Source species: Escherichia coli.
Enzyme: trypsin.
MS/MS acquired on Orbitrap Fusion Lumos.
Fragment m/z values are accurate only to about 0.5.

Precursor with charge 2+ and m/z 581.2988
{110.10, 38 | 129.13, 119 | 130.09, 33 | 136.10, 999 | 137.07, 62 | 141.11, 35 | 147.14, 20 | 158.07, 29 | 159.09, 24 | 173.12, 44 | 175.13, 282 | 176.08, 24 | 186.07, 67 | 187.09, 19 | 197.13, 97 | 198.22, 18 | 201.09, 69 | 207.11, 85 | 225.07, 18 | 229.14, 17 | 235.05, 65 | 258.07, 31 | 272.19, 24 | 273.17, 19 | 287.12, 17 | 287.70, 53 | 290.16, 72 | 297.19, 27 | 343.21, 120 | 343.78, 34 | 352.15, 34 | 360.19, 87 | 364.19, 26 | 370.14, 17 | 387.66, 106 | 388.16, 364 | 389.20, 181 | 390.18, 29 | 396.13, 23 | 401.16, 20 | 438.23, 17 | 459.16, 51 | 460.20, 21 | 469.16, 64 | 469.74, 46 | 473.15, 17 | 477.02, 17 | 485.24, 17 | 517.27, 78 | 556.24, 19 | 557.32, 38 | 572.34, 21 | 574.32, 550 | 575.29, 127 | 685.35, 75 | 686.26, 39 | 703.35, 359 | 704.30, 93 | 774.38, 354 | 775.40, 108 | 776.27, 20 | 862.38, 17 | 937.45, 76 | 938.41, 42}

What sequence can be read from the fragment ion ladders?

Converting the precursor at m/z 581.2988 (2+) to neutral mass gives 1160.583 Da.

y ions: C-terminus first, starting mass water plus a proton (19.018):
y1 175.13: +156.11 = R
y2 290.16: +115.03 = D
y3 389.20: +99.04 = V
y4 517.27: +128.07 = K/Q
y5 574.32: +57.05 = G
y6 703.35: +129.03 = E
y7 774.38: +71.03 = A
y8 937.45: +163.07 = Y
Between the last y ion and the whole peptide (MH+): 224.14 = a gap that could be H + S

b ions: N-terminus first, starting mass one proton (1.007):
b2 225.07: +224.06 = a gap that could be H + S
b3 388.16: +163.09 = Y
b4 459.16: +71.00 = A

These steps get as far as <224.06>YAEG(K/Q)VDR, leaving the gaps open.

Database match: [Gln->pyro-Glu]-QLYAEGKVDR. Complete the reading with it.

224.06 = [Gln->pyro-Glu]-QL (calculated 224.116)
The whole peptide comes to 1160.583 Da, against 1160.583 measured.

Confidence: 99%
Peak annotations: 136.10 is imm Y, 158.07 is y1-NH3, 175.13 is y1, 197.13 is a2, 207.11 is b2-H2O, 225.07 is b2, 272.19 is y2-H2O, 287.70 is y5²⁺, 290.16 is y2, 343.21 is y6-H2O²⁺, 352.15 is y6²⁺, 360.19 is a3, 370.14 is b3-H2O, 387.66 is y7²⁺ or b7²⁺, 388.16 is b3, 389.20 is y3, 390.18 is y3 13C, 459.16 is b4, 460.20 is b4 13C, 517.27 is y4, 557.32 is y5-NH3, 572.34 is precursor-H2O²⁺, 574.32 is y5, 575.29 is y5 13C, 685.35 is y6-H2O, 703.35 is y6, 704.30 is y6 13C, 774.38 is y7, 775.40 is y7 13C, 937.45 is y8, 938.41 is y8 13C